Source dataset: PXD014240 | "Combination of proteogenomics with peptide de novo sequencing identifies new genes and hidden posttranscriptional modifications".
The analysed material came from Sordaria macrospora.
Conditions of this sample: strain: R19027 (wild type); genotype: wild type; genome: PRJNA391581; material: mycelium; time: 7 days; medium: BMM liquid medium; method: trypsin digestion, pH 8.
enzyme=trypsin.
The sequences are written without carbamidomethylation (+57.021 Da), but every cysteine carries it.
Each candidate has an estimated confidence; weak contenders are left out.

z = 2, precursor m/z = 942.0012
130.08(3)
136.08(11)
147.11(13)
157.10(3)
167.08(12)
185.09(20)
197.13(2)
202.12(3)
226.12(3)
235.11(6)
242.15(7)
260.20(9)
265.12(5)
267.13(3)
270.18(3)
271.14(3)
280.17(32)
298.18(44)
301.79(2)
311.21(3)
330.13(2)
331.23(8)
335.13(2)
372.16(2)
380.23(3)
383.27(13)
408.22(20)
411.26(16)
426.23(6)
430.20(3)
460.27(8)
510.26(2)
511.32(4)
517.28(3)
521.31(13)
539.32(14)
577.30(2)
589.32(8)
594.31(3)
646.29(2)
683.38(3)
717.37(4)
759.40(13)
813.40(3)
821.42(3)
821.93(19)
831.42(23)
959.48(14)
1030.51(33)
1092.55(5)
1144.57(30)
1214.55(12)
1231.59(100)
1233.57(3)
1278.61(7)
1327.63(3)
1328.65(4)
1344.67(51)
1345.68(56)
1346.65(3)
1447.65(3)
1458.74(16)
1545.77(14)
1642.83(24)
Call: AGIPSIISNAQNQEEALK (0.99)
PTMs: none
Mass error: +4.4 ppm
Share of listed intensity explained: 74%
Backbone bonds with an ion: 13 of 17
Protein: Uncharacterized protein (SMACR_05767, A0A8S8ZRZ6)
Measured neutral mass: 1881.988 Da
Fragment annotation:
- 1231.59: y(11)
- 1345.68: y(12)+i
- 1344.67: y(12)
- 298.18: IPS internal
- 1030.51: y(9)
- 280.17: IPS-H2O internal
- 1144.57: y(10)
- 831.42: y(7)
- 185.09: PS internal
- 408.22: b(5)-H2O
- 411.26: IPSI internal
- 539.32: b(6)
- 959.48: y(8)
- 521.31: b(6)-H2O
- 147.11: y(1)
- 167.08: PS-H2O internal
- 1214.55: y(11)-NH3
- 260.20: y(2)
- 460.27: y(4)
- 589.32: y(5)
- 331.23: y(3)
- 242.15: b(3)
- 426.23: b(5)
- 511.32: a(6)
- 157.10: PS-CO internal
- 130.08: y(1)-NH3
- 821.42: y(15)^2
- 813.40: y(7)-H2O
- 330.13: EEA internal